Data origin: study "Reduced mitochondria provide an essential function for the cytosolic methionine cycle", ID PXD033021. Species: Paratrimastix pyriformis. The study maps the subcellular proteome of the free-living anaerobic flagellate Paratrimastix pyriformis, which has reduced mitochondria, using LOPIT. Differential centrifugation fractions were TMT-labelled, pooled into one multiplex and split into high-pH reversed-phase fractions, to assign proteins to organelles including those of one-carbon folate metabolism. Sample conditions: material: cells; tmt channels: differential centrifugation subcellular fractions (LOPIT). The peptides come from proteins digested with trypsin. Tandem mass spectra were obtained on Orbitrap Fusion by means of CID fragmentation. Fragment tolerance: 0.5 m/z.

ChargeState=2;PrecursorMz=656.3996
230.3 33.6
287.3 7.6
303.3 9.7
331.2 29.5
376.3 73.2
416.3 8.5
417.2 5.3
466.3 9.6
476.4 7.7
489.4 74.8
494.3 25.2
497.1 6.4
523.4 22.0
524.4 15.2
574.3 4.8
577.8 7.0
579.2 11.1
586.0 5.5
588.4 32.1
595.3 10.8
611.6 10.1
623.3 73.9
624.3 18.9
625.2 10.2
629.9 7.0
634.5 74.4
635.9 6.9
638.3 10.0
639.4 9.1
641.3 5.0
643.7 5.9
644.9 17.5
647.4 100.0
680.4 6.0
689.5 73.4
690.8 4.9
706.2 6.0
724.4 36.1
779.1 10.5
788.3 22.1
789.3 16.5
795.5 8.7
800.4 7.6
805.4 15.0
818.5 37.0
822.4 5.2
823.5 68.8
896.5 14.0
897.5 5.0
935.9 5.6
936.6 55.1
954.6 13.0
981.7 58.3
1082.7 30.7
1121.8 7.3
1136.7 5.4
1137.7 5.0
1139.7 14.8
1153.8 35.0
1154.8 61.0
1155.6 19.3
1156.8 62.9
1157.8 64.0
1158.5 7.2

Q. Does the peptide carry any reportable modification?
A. Yes, the peptide has a TMT 6/10/11-plex tag on the N-terminus and a TMT 6/10/11-plex tag on K7.

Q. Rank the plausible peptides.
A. [TMT6plex]-TYETVIK[TMT6plex] (prob. 99%)

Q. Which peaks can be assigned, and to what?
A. 303.3 (a1), 331.2 (b1), 376.3 (y1), 466.3 (a2), 476.4 (b2-H2O), 489.4 (y2), 494.3 (b2), 588.4 (y3), 595.3 (a3), 623.3 (b3), 624.3 (b3 13C), 647.4 (p-H2O 2+), 689.5 (y4), 724.4 (b4), 795.5 (a5), 805.4 (b5-H2O), 818.5 (y5), 823.5 (b5), 936.6 (b6), 981.7 (y6)

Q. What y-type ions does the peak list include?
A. y1, y2, y3, y4, y5 and y6.